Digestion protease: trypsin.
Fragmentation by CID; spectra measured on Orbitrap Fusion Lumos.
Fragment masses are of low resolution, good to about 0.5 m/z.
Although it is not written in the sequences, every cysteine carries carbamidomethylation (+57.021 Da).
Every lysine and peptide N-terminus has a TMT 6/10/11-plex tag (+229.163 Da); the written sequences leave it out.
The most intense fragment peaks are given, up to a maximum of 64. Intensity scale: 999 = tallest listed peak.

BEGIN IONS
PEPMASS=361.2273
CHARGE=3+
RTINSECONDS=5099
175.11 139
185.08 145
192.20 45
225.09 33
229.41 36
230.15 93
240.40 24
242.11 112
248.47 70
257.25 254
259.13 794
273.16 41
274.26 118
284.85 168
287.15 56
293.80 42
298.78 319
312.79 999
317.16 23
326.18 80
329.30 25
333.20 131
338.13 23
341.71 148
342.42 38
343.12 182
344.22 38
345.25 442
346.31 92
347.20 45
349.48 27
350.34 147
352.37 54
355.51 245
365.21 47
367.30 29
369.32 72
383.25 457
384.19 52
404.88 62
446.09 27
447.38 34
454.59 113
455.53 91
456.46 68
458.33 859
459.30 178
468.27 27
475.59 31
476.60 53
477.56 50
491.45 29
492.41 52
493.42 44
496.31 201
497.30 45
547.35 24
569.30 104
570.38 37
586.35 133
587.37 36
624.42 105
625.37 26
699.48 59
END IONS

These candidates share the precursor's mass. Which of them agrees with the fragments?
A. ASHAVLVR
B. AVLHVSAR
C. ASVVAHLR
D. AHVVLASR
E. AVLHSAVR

Choice E (AVLHSAVR).

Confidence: 0.90
Peak labels: 175.11: y(1) | 257.25: y(2)-NH3 or b(3)(2+) | 274.26: y(2) | 326.18: b(4)(2+) | 341.71: y(6)(2+) | 345.25: y(3) | 355.51: prec-H2O(3+) | 454.59: b(7)(2+) | 569.30: y(5) | 570.38: y(5) 13C